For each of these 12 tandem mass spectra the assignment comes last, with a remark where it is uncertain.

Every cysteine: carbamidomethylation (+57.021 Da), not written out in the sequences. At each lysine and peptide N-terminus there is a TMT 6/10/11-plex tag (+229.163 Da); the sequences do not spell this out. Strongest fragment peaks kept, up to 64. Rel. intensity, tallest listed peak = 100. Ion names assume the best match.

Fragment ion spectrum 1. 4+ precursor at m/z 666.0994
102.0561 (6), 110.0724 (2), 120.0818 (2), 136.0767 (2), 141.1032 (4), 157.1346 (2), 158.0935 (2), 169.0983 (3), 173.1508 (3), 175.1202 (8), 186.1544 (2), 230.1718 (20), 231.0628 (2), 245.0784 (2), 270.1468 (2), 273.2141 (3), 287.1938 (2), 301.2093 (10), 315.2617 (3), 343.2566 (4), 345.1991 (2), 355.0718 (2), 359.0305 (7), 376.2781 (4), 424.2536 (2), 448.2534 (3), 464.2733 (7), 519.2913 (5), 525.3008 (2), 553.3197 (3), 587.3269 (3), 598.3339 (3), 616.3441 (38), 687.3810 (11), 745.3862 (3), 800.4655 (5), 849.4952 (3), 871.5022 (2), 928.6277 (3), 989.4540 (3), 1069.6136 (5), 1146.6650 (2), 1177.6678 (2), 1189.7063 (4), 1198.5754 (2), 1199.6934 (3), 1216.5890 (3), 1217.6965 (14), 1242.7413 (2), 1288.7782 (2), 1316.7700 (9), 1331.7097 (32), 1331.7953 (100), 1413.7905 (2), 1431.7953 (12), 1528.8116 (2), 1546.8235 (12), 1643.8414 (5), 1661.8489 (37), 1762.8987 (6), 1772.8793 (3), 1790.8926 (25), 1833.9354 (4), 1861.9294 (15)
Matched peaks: 175.1202: y1; 448.2534: y4; 519.2913: y5; 616.3441: y6; 687.3810: y7; 800.4655: y8; 871.5022: y9; 287.1938: b1; 424.2536: b2; 525.3008: b3; 849.4952: b6; 1146.6650: b9; 1217.6965: b10; 1316.7700: b11; 1431.7953: b12; 1546.8235: b13; 1661.8489: b14; 1790.8926: b15; 1861.9294: b16; 158.0935: y1-NH3; 598.3339: y6-H2O; 1199.6934: b10-H2O; 1413.7905: b12-H2O; 1528.8116: b13-H2O; 1643.8414: b14-H2O; 1772.8793: b15-H2O; 1189.7063: a10; 1288.7782: a11; 1762.8987: a15; 1833.9354: a16; 141.1032: internal PA-CO; 169.0983: internal PA; 231.0628: internal DD; 245.0784: internal DE; 270.1468: internal TPA; 102.0561: immonium E; 110.0724: immonium H; 230.1718: intact tag
Call: GHTPARPLSAVDDDEALAPATTAR
Reliability: almost certain

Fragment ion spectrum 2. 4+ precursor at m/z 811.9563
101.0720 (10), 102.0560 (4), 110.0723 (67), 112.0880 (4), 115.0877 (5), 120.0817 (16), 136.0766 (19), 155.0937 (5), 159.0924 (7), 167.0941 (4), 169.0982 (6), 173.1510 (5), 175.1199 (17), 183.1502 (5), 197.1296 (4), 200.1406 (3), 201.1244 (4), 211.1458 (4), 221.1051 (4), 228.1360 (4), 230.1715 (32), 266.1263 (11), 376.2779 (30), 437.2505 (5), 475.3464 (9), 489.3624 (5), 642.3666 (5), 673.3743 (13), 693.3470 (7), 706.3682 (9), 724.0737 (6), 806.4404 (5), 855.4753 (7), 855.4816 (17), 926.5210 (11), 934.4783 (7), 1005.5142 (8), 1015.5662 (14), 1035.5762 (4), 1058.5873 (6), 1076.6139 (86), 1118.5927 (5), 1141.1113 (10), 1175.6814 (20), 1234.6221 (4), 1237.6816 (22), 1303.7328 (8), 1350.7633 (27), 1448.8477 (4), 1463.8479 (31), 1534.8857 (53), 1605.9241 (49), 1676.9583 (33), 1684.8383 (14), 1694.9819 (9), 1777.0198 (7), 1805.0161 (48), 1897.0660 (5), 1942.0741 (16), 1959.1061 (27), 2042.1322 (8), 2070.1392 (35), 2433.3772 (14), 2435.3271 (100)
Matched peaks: 175.1199: y1; 437.2505: y3; 1076.6139: y10; 1175.6814: y11; 1303.7328: y12; 1237.6816: b10; 1350.7633: b11; 1463.8479: b12; 1534.8857: b13; 1605.9241: b14; 1676.9583: b15; 1805.0161: b16; 1942.0741: b17; 2070.1392: b18; 1035.5762: b18^2; 1777.0198: a16; 2042.1322: a18; 169.0982: internal PA; 183.1502: internal PL-CO; 197.1296: internal VP; 200.1406: internal QV-CO; 201.1244: internal LS; 211.1458: internal PL; 228.1360: internal QV; 266.1263: internal QH; 101.0720: immonium Q; 102.0560: immonium E; 110.0723: immonium H; 112.0880: immonium R-NH3; 136.0766: immonium Y; 230.1715: intact tag
Call: EAGRPLSPAEILAAAQHQVPSLGLATVYR
Reliability: highly likely

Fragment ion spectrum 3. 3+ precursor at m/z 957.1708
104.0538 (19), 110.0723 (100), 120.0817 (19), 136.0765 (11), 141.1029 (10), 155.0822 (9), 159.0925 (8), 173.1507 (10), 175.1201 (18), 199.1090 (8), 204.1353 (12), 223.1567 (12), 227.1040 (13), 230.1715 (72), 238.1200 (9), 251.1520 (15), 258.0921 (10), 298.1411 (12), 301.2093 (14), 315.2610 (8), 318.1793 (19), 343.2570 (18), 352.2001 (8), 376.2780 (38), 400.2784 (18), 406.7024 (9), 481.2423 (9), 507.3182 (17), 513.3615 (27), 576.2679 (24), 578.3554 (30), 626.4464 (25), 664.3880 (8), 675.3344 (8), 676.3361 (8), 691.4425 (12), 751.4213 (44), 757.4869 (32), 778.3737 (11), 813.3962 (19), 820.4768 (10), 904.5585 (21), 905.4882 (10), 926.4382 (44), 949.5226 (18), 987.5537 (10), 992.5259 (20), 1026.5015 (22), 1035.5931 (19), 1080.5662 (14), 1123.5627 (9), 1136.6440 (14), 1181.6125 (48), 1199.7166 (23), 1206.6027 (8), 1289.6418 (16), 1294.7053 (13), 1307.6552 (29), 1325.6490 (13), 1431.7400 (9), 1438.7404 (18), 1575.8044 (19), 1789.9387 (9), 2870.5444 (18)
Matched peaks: 376.2780: y1; 507.3182: y2; 578.3554: y3; 691.4425: y4; 820.4768: y5; 949.5226: y6; 1080.5662: y7; 1181.6125: y8; 1294.7053: y9; 1431.7400: y10; 343.2570: b1; 664.3880: b4; 751.4213: b5; 905.4882: b7; 992.5259: b8; 1123.5627: b9; 1325.6490: b11; 1438.7404: b12; 1575.8044: b13; 1789.9387: b15; 1206.6027: b10-H2O; 1307.6552: b11-H2O; 315.2610: a1; 155.0822: internal PG; 223.1567: internal LH-CO; 251.1520: internal LH; 352.2001: internal TLH; 104.0538: immonium M; 110.0723: immonium H; 136.0765: immonium Y; 230.1715: intact tag
Call: LTYGSPGSMTTLHLTMEELAMK
Reliability: almost certain

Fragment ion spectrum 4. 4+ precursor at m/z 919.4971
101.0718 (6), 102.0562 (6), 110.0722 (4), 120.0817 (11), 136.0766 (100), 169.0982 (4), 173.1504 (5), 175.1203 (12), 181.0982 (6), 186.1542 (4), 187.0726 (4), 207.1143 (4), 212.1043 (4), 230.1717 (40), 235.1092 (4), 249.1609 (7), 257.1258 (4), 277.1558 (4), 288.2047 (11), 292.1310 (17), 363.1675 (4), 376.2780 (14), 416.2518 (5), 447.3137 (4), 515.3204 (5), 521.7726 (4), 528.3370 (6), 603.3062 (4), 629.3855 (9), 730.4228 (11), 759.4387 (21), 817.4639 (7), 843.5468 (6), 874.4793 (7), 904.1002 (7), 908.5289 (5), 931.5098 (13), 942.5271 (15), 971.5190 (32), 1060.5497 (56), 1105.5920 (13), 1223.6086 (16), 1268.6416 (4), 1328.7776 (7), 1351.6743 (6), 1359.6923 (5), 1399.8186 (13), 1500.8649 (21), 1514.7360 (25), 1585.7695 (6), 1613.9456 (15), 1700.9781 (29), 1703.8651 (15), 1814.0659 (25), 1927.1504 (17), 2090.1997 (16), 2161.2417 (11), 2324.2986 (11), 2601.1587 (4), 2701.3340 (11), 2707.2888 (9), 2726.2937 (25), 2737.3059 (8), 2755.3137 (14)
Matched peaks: 175.1203: y1; 288.2047: y2; 759.4387: y7; 971.5190: y9; 1328.7776: y10; 1399.8186: y11; 1500.8649: y12; 1613.9456: y13; 1700.9781: y14; 1814.0659: y15; 1927.1504: y16; 2090.1997: y17; 2161.2417: y18; 2324.2986: y19; 528.3370: b3; 629.3855: b4; 730.4228: b5; 817.4639: b6; 874.4793: b7; 931.5098: b8; 1060.5497: b9; 1223.6086: b10; 1351.6743: b11; 1514.7360: b12; 1585.7695: b13; 187.0726: internal GE; 207.1143: internal YA-CO; 235.1092: internal YA; 249.1609: internal YL-CO; 277.1558: internal YL; 292.1310: internal YQ; 363.1675: internal QYA; 101.0718: immonium Q; 102.0562: immonium E; 136.0766: immonium Y; 230.1717: intact tag
Call: IGQTTSGGEYQYAYLISLTAKPDGTALELR
Reliability: almost certain

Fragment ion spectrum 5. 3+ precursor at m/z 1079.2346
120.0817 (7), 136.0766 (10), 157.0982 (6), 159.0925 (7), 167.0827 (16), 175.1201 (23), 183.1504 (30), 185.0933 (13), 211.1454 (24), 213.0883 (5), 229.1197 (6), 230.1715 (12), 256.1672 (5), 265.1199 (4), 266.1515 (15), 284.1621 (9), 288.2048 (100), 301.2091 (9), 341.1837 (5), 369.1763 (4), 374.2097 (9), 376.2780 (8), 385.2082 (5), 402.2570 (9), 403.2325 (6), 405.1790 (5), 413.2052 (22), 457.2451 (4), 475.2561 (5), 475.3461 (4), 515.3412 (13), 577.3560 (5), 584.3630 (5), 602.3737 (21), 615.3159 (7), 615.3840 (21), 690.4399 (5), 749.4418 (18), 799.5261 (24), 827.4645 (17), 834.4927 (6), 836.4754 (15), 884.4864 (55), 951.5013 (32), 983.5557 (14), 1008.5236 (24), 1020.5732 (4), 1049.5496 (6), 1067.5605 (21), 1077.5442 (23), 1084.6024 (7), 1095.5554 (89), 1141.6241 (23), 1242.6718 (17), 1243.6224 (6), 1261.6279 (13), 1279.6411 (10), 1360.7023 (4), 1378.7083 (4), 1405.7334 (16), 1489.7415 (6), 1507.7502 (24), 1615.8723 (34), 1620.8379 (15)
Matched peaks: 175.1201: y1; 288.2048: y2; 403.2325: y3; 615.3840: y5; 827.4645: y7; 884.4864: y8; 983.5557: y9; 1084.6024: y10; 1141.6241: y11; 1242.6718: y12; 1405.7334: y13; 1615.8723: y15; 301.2091: b1; 402.2570: b2; 515.3412: b3; 602.3737: b4; 749.4418: b5; 836.4754: b6; 951.5013: b7; 1008.5236: b8; 1095.5554: b9; 1279.6411: b11; 1378.7083: b12; 1507.7502: b13; 1620.8379: b14; 584.3630: b4-H2O; 1077.5442: b9-H2O; 1261.6279: b11-H2O; 1360.7023: b12-H2O; 1489.7415: b13-H2O; 1067.5605: a9; 157.0982: internal VG; 167.0827: internal SP-H2O; 183.1504: internal LP-CO; 185.0933: internal SP; 211.1454: internal LP; 213.0883: internal PD; 229.1197: internal VE; 265.1199: internal YT; 266.1515: internal PSV-H2O; 284.1621: internal PSV; 369.1763: internal VGPD; 374.2097: internal PIY; 413.2052: internal PSVE; 475.2561: internal PIYT; 120.0817: immonium F; 136.0766: immonium Y; 230.1715: intact tag
Call: ATLSFSDGSPSVELPIYTGTVGPDVIDIR
Reliability: almost certain

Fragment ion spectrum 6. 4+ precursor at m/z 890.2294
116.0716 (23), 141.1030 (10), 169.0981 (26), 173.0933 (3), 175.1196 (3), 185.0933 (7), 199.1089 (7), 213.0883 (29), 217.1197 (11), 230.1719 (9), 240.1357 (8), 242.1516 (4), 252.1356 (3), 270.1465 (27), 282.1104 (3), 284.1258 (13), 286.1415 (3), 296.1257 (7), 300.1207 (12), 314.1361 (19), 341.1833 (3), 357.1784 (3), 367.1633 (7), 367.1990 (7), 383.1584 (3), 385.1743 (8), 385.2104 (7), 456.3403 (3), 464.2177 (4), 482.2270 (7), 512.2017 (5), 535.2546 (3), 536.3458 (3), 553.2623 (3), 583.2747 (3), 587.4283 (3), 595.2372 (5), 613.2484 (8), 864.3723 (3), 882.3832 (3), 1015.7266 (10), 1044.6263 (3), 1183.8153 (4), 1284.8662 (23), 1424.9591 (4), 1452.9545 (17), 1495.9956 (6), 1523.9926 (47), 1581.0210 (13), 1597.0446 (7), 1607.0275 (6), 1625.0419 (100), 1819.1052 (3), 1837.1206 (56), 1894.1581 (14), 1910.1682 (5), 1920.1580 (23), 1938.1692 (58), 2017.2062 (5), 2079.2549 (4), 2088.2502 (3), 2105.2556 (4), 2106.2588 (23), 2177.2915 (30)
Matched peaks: 116.0716: y1; 217.1197: y2; 385.2104: y4; 587.4283: b1; 1015.7266: b3; 1183.8153: b5; 1284.8662: b6; 1452.9545: b8; 1523.9926: b9; 1625.0419: b10; 1837.1206: b12; 1938.1692: b13; 2106.2588: b15; 2177.2915: b16; 199.1089: y2-H2O; 270.1465: y3-H2O; 367.1990: y4-H2O; 583.2747: y6-H2O; 882.3832: y9-H2O; 1607.0275: b10-H2O; 1819.1052: b12-H2O; 1920.1580: b13-H2O; 2017.2062: b14-H2O; 2088.2502: b15-H2O; 1044.6263: b15-H2O^2; 1424.9591: a8; 1495.9956: a9; 1597.0446: a10; 1910.1682: a13; 141.1030: internal PA-CO; 169.0981: internal PA; 173.0933: internal AT; 185.0933: internal SP; 213.0883: internal PD; 240.1357: internal PAA; 282.1104: internal PDS-H2O; 284.1258: internal APD; 296.1257: internal TPD-H2O; 300.1207: internal PDS; 314.1361: internal TPD; 341.1833: internal ATPA; 385.1743: internal ATPD; 482.2270: internal PDTPA; 512.2017: internal PDSPD; 553.2623: internal PAATPD; 613.2484: internal PDSPDT; 230.1719: intact tag
Call: KAKPATPAATPDTPAAPDATPDSPDTPATP
Reliability: highly likely

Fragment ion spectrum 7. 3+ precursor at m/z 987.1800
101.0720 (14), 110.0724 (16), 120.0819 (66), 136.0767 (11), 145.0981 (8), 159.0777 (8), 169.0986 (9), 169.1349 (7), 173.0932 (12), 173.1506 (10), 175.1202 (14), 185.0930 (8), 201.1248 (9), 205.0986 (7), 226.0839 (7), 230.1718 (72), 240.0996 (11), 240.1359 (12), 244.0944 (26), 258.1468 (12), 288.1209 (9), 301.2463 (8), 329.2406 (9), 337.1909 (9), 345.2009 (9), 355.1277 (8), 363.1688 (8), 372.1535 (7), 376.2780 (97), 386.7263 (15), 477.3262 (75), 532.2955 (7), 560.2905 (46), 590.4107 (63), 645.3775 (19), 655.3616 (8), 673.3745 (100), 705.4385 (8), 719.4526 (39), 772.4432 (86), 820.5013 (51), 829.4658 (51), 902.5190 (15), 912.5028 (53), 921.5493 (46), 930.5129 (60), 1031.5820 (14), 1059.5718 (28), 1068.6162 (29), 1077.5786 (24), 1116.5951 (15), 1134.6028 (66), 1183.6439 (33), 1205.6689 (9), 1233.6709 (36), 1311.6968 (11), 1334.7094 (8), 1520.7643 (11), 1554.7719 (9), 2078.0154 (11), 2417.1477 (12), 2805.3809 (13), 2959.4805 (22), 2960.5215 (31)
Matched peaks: 376.2780: y1; 477.3262: y2; 590.4107: y3; 719.4526: y4; 820.5013: y5; 921.5493: y6; 1068.6162: y7; 1183.6439: y8; 1311.6968: y9; 345.2009: b1; 560.2905: b4; 673.3745: b5; 772.4432: b6; 829.4658: b7; 930.5129: b8; 1077.5786: b9; 1134.6028: b10; 1233.6709: b11; 1334.7094: b12; 655.3616: b5-H2O; 912.5028: b8-H2O; 1059.5718: b9-H2O; 1116.5951: b10-H2O; 532.2955: a4; 645.3775: a5; 902.5190: a8; 145.0981: internal TA-CO; 159.0777: internal GT; 173.0932: internal TA; 201.1248: internal VT; 205.0986: internal FG; 240.1359: internal VGT-H2O; 244.0944: internal DQ; 258.1468: internal VGT; 288.1209: internal TAD; 363.1688: internal GTFG; 372.1535: internal DQQ; 101.0720: immonium Q; 120.0819: immonium F; 230.1718: intact tag
Call: DGGTIVGTFGVTADQQDFTTELTK
Reliability: almost certain

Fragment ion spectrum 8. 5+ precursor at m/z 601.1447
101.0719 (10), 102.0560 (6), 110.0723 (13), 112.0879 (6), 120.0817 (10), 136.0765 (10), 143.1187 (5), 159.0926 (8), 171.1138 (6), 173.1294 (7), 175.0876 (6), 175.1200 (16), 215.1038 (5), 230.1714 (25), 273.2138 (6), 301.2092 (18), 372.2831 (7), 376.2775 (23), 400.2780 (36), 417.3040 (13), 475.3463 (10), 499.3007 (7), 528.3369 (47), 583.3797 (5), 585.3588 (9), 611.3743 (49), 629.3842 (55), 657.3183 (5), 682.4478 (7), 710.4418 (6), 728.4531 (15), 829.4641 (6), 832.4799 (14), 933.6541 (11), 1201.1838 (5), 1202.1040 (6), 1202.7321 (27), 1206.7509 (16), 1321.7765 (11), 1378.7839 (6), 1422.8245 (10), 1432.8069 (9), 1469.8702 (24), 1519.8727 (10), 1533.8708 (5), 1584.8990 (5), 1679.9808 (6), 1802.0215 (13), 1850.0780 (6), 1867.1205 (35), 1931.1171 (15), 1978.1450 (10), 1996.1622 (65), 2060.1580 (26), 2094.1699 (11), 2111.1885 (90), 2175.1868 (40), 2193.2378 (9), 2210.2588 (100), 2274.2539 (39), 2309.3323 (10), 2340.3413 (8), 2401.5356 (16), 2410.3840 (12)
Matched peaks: 175.1200: y1; 1533.8708: y13; 1931.1171: y17; 2060.1580: y18; 2175.1868: y19; 2274.2539: y20; 301.2092: b1; 400.2780: b2; 528.3369: b3; 629.3842: b4; 728.4531: b5; 2340.3413: b20; 499.3007: y4-CH4SO; 832.4799: y7-CH4SO; 1469.8702: y13-CH4SO; 1867.1205: y17-CH4SO; 1996.1622: y18-CH4SO; 2111.1885: y19-CH4SO; 2210.2588: y20-CH4SO; 2309.3323: y21-CH4SO; 2410.3840: y22-CH4SO; 611.3743: b4-H2O; 710.4418: b5-H2O; 273.2138: a1; 372.2831: a2; 101.0719: immonium Q; 102.0560: immonium E; 110.0723: immonium H; 112.0879: immonium R-NH3; 230.1714: intact tag
Call: AVQTVVDEGLARPTLIGRPHVIQM(+15.99)R
Reliability: highly likely

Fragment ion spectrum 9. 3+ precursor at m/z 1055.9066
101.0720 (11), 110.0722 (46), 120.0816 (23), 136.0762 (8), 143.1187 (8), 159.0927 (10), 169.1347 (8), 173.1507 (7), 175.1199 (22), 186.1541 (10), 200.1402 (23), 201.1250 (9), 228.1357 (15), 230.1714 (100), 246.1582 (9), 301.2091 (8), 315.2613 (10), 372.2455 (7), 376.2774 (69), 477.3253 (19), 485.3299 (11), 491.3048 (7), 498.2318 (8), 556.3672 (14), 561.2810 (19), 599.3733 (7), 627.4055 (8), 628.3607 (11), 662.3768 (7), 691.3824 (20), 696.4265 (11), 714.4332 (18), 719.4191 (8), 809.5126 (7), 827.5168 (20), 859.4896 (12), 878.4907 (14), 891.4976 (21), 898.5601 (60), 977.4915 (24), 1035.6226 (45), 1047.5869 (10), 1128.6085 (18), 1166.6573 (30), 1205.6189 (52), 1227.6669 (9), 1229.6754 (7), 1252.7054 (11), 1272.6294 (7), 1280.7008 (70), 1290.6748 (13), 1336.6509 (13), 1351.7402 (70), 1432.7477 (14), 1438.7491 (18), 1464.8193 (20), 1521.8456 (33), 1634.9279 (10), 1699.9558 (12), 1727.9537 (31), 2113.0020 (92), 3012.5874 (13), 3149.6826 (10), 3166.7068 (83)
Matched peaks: 376.2774: y1; 1227.6669: y9; 1438.7491: y11; 628.3607: b4; 977.4915: b7; 1727.9537: b11; 1047.5869: y8-NH3; 1128.6085: b16-H2O^2; 1699.9558: a11; 120.0816: immonium F; 136.0762: immonium Y; 230.1714: intact tag
Call: GNINFSDFFVKPNYTANLTGMK
Reliability: about even

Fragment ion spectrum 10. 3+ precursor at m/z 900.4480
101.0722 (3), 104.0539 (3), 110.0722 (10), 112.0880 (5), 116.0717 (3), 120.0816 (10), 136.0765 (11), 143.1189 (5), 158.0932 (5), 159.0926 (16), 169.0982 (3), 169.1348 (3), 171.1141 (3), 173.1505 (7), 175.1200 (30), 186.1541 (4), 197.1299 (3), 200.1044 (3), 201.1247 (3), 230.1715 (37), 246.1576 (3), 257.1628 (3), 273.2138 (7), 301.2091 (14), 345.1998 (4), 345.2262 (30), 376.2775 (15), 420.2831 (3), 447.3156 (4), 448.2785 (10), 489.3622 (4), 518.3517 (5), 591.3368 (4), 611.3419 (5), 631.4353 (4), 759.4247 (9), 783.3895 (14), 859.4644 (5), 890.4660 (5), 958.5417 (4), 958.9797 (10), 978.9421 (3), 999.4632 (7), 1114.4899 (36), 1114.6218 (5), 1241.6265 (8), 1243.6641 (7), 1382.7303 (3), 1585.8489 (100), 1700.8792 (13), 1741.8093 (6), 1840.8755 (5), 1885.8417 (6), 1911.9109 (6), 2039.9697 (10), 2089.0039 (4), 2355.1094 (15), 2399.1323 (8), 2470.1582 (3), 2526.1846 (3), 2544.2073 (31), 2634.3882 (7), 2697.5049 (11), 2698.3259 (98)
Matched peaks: 175.1200: y1; 345.2262: y3; 859.4644: y8; 958.5417: y9; 1114.6218: y11; 1243.6641: y12; 1585.8489: y14; 1700.8792: y15; 958.9797: y17^2; 2089.0039: y19; 2399.1323: y21; 301.2091: b1; 448.2785: b2; 611.3419: b3; 783.3895: b5; 999.4632: b7; 1114.4899: b8; 1741.8093: b13; 1840.8755: b14; 1911.9109: b15; 2039.9697: b16; 2355.1094: b19; 158.0932: y1-NH3; 257.1628: y2-NH3; 1382.7303: y13-NH3; 273.2138: a1; 420.2831: a2; 143.1189: internal VA-CO; 171.1141: internal VA; 200.1044: internal AQ; 201.1247: internal VT; 101.0722: immonium Q; 112.0880: immonium R-NH3; 120.0816: immonium F; 136.0765: immonium Y; 159.0926: immonium W; 230.1715: intact tag
Call: AFYGDTDDWREGVVAQVTDAVR
Reliability: almost certain

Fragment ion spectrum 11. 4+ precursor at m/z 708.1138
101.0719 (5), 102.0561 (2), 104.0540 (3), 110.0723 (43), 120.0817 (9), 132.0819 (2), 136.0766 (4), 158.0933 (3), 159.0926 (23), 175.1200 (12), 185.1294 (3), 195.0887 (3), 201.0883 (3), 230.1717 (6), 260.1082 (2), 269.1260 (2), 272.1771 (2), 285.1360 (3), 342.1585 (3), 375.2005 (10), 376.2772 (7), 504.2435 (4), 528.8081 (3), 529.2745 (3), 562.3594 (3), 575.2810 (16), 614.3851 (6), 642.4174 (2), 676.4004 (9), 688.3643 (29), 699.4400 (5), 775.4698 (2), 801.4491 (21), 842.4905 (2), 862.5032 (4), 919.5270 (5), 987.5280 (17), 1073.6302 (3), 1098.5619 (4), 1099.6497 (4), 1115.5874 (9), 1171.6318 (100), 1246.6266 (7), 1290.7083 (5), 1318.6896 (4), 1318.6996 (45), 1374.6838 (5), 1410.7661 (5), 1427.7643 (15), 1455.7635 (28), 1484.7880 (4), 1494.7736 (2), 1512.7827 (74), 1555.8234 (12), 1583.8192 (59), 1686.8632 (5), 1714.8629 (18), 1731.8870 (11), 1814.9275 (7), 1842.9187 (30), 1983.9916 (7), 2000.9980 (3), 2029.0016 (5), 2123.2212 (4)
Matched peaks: 175.1200: y1; 375.2005: y3; 504.2435: y4; 575.2810: y5; 688.3643: y6; 801.4491: y7; 987.5280: y8; 1115.5874: y9; 1246.6266: y10; 1374.6838: y12; 614.3851: b3; 528.8081: b7^2; 1171.6318: b8; 1318.6996: b9; 1455.7635: b10; 1512.7827: b11; 1583.8192: b12; 1714.8629: b13; 1842.9187: b14; 2029.0016: b15; 158.0933: y1-NH3; 1098.5619: y9-NH3; 1494.7736: b11-H2O; 1290.7083: a9; 1427.7643: a10; 1484.7880: a11; 1555.8234: a12; 1686.8632: a13; 1814.9275: a14; 2000.9980: a15; 185.1294: internal LA; 195.0887: internal HG; 201.0883: internal AE; 260.1082: internal MQ; 285.1360: internal FH; 342.1585: internal FHG; 101.0719: immonium Q; 102.0561: immonium E; 104.0540: immonium M; 110.0723: immonium H; 120.0817: immonium F; 159.0926: immonium W; 230.1717: intact tag
Call: LRDQTVNDFHGAMQWLLAEAER
Reliability: almost certain

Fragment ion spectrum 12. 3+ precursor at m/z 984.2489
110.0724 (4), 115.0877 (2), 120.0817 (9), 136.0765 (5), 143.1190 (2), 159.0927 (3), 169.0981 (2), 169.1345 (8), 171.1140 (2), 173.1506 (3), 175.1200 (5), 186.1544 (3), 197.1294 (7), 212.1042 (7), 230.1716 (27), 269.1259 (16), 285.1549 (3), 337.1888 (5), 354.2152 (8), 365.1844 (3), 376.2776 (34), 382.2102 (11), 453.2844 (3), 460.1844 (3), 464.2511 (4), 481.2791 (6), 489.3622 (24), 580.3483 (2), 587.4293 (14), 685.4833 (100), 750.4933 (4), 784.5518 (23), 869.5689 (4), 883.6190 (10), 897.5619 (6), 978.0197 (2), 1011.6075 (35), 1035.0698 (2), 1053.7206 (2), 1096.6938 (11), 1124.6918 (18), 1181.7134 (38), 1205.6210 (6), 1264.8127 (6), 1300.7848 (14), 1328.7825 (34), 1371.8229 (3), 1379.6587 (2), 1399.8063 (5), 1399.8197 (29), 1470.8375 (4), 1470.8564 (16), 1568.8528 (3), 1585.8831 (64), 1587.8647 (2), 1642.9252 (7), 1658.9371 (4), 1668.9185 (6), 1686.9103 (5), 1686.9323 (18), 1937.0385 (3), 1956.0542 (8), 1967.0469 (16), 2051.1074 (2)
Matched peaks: 376.2776: y1; 489.3622: y2; 685.4833: y4; 784.5518: y5; 883.6190: y6; 1053.7206: y8; 1264.8127: y10; 587.4293: b1; 750.4933: b2; 897.5619: b3; 1011.6075: b4; 1124.6918: b5; 1181.7134: b6; 1328.7825: b7; 1399.8197: b8; 1470.8564: b9; 1585.8831: b10; 1686.9323: b11; 978.0197: b14^2; 1568.8528: b10-NH3; 1668.9185: b11-H2O; 1937.0385: b14-H2O; 2051.1074: b15-NH3; 869.5689: a3; 1096.6938: a5; 1300.7848: a7; 1371.8229: a8; 1658.9371: a11; 143.1190: internal IG-CO; 169.1345: internal VP-CO; 171.1140: internal IG; 197.1294: internal VP; 212.1042: internal PN; 269.1259: internal PNG; 285.1549: internal NIG; 382.2102: internal PNGL; 481.2791: internal PNGLV; 580.3483: internal PNGLVV; 120.0817: immonium F; 136.0765: immonium Y; 230.1716: intact tag
Call: KYFNIGFAADTPNGLVVPVIK
Reliability: almost certain

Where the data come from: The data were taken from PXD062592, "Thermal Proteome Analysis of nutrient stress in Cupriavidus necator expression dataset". Species sampled: Cupriavidus necator H16. Enzyme: trypsin. Tandem mass spectra were obtained on Q Exactive. Fragment m/z values are singly charged equivalents where a charge could be assigned, and as recorded otherwise.